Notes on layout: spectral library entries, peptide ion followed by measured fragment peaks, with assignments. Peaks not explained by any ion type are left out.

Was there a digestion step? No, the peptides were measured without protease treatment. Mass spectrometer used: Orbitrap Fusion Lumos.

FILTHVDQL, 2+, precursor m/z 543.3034
110.071 5 imm. H
120.080 55 imm. F
132.102 10 y1
233.164 100 a2
237.134 5 int(HV)
239.113 4 int(TH)
242.149 7 y2-H2O
243.133 8 y2-NH3
261.159 22 b2
338.180 5 int(THV)
352.160 5 int(HVD)
352.196 22 int(LTH)
451.264 23 int(LTHV)
453.206 5 int(THVD)
594.286 4 y5-NH3
611.313 11 y5
694.350 19 y6-H2O
695.342 11 y6-NH3
711.418 4 b6
712.359 18 y6
807.433 11 y7-H2O
808.419 27 y7-NH3
825.444 80 y7
921.504 5 y8-NH3
938.538 11 y8
954.509 12 b8
Reliability: 0.99

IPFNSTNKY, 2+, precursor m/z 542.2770
120.080 7 imm. F
136.075 12 imm. Y
182.081 7 y1
183.149 6 a2
211.143 5 b2
217.133 9 int(PF-CO)
245.128 7 int(PF)
359.170 4 int(PFN)
612.296 6 y5
726.339 20 y6
856.384 5 y7-NH3
873.408 27 y7
953.439 18 y8-NH3
970.458 100 y8
Reliability: 0.99

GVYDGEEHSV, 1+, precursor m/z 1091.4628
110.071 77 imm. H
129.101 14 a2
136.075 35 imm. Y
187.070 10 int(GE)
225.097 33 int(HS)
249.096 22 int(EH-H2O)
267.108 50 int(EH)
279.096 15 int(YD)
324.165 49 y3-H2O
342.175 100 y3
435.191 12 b4
453.171 18 int(GEEH)
453.208 21 y4-H2O
465.160 18 int(YDGE)
471.217 22 y4
621.250 12 b6
639.272 10 y6-H2O
657.283 35 y6
732.283 10 b7-H2O
772.309 22 y7
859.357 72 a8
887.350 51 b8
935.368 20 y8
946.384 15 a9
956.366 16 b9-H2O
974.381 40 b9
1073.450 43 precursor-H2O
Reliability: 0.99